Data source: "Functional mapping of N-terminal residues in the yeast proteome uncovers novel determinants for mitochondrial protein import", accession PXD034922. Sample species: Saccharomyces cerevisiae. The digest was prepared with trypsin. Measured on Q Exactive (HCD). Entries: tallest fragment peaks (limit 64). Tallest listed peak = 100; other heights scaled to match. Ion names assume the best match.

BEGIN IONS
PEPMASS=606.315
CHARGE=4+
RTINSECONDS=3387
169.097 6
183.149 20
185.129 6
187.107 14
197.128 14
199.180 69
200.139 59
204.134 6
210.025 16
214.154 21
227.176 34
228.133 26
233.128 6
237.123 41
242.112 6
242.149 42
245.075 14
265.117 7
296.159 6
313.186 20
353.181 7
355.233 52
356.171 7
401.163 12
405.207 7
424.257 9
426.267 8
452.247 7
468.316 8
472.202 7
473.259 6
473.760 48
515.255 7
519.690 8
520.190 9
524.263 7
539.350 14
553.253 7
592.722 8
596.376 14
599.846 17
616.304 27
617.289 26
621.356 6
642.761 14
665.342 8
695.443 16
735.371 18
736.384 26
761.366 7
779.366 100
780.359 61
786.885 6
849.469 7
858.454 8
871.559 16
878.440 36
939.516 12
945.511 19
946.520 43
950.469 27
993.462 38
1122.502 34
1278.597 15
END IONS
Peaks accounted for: a2 (200.139); b2 (228.133); y5 (665.342); y7 (878.440)
Call: NIFAHPDGDHITLLNVYHAFK
Reliability: about even, 60%
Other contenders: other [about even, 40%]
Measured neutral mass: 2421.231 Da